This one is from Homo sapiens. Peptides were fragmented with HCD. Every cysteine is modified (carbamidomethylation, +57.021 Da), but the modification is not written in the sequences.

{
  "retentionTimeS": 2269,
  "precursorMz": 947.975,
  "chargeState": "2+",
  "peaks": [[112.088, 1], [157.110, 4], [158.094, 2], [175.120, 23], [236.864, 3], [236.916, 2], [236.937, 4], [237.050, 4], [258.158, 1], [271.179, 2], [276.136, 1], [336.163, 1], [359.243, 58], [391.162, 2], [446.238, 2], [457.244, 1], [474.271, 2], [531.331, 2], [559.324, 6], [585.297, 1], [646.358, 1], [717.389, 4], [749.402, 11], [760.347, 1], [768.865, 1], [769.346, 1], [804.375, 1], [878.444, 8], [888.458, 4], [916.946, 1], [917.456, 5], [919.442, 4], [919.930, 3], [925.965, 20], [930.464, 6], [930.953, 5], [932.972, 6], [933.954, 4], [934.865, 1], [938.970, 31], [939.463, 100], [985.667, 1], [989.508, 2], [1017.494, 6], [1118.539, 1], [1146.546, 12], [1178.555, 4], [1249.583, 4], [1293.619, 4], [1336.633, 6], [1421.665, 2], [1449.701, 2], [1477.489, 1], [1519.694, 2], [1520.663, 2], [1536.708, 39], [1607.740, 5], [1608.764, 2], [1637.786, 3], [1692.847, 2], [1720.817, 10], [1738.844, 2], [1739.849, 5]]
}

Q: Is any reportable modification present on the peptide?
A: No, none.

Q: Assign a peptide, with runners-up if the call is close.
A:
* RTTSISAGNEEFQDAIR	confident

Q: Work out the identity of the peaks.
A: p-NH3++ = 939.463, y(3) = 359.243, b(14) = 1536.708, p-H2O++ = 938.970, y(1) = 175.120, b(11) = 1146.546, y(6) = 749.402, b(16) = 1720.817, y(7) = 878.444, b(10) = 1017.494, y(12) = 1336.633, b(5) = 559.324, b(15) = 1607.740, b(9) = 888.458, y(10) = 1178.555, b(7) = 717.389, b(12) = 1293.619, y(11) = 1249.583, y(1)-H2O = 157.110, y(15) = 1637.786, y(2)-NH3 = 271.179, a(5) = 531.331, y(13) = 1449.701, b(14)-NH3 = 1519.694, y(16) = 1738.844, b(13) = 1421.665, y(1)-NH3 = 158.094, a(10) = 989.508, y(4) = 474.271, b(4) = 446.238, int FQD = 391.162, b(14)-NH3++ = 760.347, b(6) = 646.358, b(14)++ = 768.865, y(4)-NH3 = 457.244, Imm-R-NH3 = 112.088, b(15)++ = 804.375, int FQ = 276.136, y(5)-NH3 = 585.297, b(2) = 258.158

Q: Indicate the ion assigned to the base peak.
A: At m/z 939.463: p-NH3++, corresponding to the whole peptide after loss of ammonia.

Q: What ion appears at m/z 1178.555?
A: The m/z 1178.555 peak is y(10), meaning the last 10 residues (GNEEFQDAIR), charge 1+.

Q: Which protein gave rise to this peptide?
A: Centrosomal protein of 76 kDa (CEP76, Q8TAP6), residues 568 to 584.